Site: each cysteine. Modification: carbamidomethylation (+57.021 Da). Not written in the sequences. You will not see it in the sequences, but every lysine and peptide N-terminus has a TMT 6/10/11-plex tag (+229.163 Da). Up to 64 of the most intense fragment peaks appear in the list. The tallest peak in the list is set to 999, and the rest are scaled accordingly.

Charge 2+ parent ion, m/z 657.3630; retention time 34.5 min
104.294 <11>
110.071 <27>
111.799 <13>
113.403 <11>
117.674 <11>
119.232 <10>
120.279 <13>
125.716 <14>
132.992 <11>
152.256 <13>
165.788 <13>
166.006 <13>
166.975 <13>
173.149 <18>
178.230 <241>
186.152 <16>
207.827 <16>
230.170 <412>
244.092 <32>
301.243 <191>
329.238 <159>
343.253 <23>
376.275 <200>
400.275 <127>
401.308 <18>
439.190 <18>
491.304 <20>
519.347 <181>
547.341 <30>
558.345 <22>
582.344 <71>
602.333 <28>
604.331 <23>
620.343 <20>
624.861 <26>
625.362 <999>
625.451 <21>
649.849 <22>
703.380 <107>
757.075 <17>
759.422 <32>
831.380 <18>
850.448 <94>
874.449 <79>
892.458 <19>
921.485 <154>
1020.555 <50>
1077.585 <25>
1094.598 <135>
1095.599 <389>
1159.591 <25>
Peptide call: VAFM[+15.9949]EDK
Conf.: near certain
Runners-up: n/a
Elemental formula: C53[13C]8H98N10[15N]2O17S | Calculated mass: 1312.7103 Da | Precursor error: +0.9 ppm | Bond coverage: 6 of 6 | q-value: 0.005 | Observed mass: 1312.711 Da
Peak identities:
230.170	whole tag
301.243	a1
329.238	b1
376.275	y1
400.275	b2
491.304	y2
519.347	a3
547.341	b3
602.333	y3-H2O
620.343	y3
625.362	parent-CH4SO 2+
703.380	y4-CH4SO
759.422	b5-CH4SO
850.448	y5-CH4SO
874.449	b6-CH4SO
921.485	y6-CH4SO

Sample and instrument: The sample was sourced from Rattus norvegicus. Protein digestion was performed with trypsin. Tandem mass spectra were obtained on Q Exactive by means of HCD fragmentation.